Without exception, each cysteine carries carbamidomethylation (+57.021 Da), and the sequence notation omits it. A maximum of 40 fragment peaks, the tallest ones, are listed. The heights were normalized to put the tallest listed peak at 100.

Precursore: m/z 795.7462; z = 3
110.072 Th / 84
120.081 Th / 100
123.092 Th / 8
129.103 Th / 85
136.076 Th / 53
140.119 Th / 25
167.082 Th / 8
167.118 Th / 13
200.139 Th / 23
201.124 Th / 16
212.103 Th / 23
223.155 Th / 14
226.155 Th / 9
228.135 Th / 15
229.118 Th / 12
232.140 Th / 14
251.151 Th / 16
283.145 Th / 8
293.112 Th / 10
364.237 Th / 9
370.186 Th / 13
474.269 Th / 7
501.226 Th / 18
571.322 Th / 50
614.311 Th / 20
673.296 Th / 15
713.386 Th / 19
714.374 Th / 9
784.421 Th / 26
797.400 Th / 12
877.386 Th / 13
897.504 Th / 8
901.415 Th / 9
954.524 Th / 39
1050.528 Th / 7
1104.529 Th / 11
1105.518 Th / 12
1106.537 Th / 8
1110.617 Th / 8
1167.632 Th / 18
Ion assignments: 120.081 Imm-F | 201.124 a2+ | 228.135 GLG internal | 229.118 b2+ | 370.186 y3+ | 501.226 y4+ | 614.311 y5+ | 713.386 y6+ | 784.421 y7+ | 897.504 y8+ | 901.415 b9+ | 954.524 y9+ | 1105.518 b11+ | 1110.617 y11+ | 1167.632 y12+
Shortlist:
#1 VEPGSTCAVFGLGGVGLAVIMGCK[+6.0201]: probable
Modified residues: a heavy SILAC label on K24 | Elemental formula: C97[13C]6H171N27O31S3 | Calculated monoisotopic mass: 2384.1998 Da | Intensity explained: 38% | Cleavages seen: 12 of 23 | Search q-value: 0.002 | Protein: Alcohol dehydrogenase class-3 (Adh5, P28474) | Residues whose order the peaks leave open: V1-E2, P3-V9, F10-G11, G14-V15, G22-K24

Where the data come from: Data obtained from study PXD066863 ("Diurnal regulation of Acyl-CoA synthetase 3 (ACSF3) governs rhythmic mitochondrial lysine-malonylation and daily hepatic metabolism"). The sample comes from Mus musculus. Recorded for this sample: material: liver; genotype: Acsf3 knockdown (sh-Acsf3); time: 21 hour; extract: anti-malonyl-lysine antibody enrichment; spike-in: heavy SILAC liver reference mix. The sample was digested using trypsin. Precursors were fragmented using HCD; instrument: Orbitrap Exploris 480.